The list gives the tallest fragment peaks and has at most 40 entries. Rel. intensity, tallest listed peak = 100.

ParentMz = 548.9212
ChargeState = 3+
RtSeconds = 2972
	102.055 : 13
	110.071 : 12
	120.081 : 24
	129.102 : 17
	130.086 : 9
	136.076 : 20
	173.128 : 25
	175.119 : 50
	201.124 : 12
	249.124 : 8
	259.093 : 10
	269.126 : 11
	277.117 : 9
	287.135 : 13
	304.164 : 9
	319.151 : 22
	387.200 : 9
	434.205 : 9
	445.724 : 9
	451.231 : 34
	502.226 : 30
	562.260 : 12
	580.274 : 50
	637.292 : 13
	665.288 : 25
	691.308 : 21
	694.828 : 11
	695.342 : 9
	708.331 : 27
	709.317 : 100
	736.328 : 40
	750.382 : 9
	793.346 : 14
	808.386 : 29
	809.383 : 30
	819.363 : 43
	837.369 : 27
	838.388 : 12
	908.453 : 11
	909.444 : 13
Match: TERDYATVEEFER
Estimated probability: 0.99
Mods: none; Precursor error: -0.6 ppm; Measured neutral mass: 1643.742 Da; Cleavage: one end was not made by the enzyme; Residues whose order the peaks leave open: T1-R3
Annotated peaks: 709.317 y5 | 175.119 y1 | 580.274 y4 | 819.363 b7-H2O | 736.328 b6 | 451.231 y3 | 502.226 b4 | 809.383 a7 | 808.386 y6 | 708.331 a6 | 837.369 b7 | 665.288 b5 | 173.128 int(TV-CO) | 120.081 imm F | 691.308 y5-H2O | 136.076 imm Y | 287.135 y2-NH3 | 637.292 a5 | 909.444 y7 | 102.055 imm E | 562.260 y4-H2O | 201.124 int(TV) | 259.093 int(EE) | 304.164 y2 | 277.117 int(EF) | 387.200 b3 | 434.205 y3-NH3 | 249.124 int(EF-CO)

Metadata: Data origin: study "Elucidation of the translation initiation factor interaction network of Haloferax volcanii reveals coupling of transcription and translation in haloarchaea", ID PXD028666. Sample source (organism): Haloferax volcanii. Nickel-chelating Sepharose affinity eluates dialyzed, trypsin digested, C18 desalted; nanoLC on 50 cm C18 column, Orbitrap Velos Pro, data-dependent CID or HCD MS/MS; Proteome Discoverer SEQUEST search. Cleaved with trypsin. Which instrument and fragmentation? LTQ Orbitrap Velos and HCD.